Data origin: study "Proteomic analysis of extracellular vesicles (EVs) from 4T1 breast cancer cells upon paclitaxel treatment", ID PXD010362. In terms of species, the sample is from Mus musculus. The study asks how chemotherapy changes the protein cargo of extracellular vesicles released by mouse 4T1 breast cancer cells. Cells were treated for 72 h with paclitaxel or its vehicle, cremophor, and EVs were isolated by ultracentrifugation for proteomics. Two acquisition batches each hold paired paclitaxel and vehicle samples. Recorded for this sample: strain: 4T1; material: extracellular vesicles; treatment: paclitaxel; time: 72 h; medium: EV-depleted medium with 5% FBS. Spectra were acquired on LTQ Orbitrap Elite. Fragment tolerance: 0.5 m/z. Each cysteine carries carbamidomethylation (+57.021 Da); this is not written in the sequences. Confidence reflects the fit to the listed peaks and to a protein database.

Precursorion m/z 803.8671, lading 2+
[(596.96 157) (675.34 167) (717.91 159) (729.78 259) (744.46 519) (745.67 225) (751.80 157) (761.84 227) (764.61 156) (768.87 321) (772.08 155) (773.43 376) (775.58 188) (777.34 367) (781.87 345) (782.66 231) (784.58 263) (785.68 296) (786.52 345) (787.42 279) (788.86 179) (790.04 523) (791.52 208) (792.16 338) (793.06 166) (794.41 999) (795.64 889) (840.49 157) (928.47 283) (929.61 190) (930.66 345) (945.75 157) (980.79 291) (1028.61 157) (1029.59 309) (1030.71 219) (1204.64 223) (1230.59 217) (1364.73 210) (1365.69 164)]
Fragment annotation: -
Sequences that fit: no reliable match
Precursor neutral mass: 1605.720 Da